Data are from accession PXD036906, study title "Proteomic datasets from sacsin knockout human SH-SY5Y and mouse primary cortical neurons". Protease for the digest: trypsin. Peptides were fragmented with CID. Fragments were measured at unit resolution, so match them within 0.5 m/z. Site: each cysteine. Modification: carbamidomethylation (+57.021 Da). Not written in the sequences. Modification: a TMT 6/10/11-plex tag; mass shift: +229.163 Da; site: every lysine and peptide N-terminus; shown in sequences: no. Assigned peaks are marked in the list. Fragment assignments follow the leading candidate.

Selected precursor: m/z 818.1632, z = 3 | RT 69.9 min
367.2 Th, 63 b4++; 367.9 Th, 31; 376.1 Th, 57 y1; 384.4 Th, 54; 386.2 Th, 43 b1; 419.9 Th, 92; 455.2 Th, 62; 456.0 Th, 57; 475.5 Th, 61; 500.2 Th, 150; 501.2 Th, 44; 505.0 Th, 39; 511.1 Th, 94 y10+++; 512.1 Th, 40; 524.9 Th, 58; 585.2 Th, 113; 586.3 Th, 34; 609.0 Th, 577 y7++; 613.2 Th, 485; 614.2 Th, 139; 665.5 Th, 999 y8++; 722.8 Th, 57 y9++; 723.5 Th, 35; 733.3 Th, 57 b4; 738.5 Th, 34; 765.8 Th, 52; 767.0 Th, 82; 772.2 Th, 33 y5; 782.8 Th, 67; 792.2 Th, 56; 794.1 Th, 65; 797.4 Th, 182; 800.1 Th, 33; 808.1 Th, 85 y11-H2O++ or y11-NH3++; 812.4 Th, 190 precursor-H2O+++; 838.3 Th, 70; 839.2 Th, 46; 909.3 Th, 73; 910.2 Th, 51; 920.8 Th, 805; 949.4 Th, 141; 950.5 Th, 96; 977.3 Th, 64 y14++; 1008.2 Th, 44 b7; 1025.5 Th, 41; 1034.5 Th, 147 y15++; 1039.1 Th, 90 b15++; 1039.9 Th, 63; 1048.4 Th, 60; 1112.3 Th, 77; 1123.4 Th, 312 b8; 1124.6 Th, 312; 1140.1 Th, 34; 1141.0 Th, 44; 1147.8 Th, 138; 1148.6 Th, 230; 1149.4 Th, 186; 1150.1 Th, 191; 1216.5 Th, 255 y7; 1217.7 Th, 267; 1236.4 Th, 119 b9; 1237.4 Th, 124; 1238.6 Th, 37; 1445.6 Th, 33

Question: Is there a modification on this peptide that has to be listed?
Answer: None to report.

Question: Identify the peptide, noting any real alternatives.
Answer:
#1 RISFSTSDISKLSPVK (0.99)

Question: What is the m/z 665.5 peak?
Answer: The ion observed at m/z 665.5 is y8++. It represents the last 8 residues (ISKLSPVK), charge 2+.

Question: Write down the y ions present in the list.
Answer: y1, y5, y7, y8, y9, y10, y14 and y15.

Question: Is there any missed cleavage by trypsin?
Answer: n = 2; after R1 and K11.

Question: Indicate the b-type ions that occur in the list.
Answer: b1, b4, b7, b8, b9 and b15.